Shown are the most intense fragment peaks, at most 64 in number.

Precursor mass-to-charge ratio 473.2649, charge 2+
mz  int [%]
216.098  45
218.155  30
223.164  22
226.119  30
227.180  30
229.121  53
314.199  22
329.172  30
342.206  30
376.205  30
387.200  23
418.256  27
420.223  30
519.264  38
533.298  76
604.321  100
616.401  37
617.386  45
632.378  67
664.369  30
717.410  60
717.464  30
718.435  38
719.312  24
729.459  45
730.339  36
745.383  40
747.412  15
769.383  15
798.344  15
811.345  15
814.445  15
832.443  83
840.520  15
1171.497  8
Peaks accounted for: y6 at 604.321 | y8 at 832.443 | y5 at 533.298 | y7 at 717.410 | b2 at 229.121 | b3 at 342.206 | y2 at 218.155 | y8-18 at 814.445
Top candidate: LDLALSDAK (95%)
PTMs: none
Calculated mass: 944.5179 Da
Error: -2.8 ppm
Protein: 3'-phosphoadenosine 5'-phosphosulfate synthase 2b (papss2b, A0A8C7PVX1)
Taxon: Oncorhynchus mykiss

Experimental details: Sample from Oncorhynchus mykiss. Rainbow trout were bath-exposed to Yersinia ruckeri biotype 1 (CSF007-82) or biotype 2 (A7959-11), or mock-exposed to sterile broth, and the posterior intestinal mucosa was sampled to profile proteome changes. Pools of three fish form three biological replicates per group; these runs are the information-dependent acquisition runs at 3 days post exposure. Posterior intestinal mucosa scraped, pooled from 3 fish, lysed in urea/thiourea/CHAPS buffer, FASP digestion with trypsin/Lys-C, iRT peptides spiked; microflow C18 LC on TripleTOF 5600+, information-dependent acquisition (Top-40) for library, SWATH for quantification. Experimental condition: material: posterior intestinal mucosa; treatment: Yersinia ruckeri biotype 1 (CSF007-82) bath exposure; time: 3 days post exposure; extract: FASP tryptic digest. Digestion of the proteins employed trypsin. The measurements were made on TripleTOF 5600.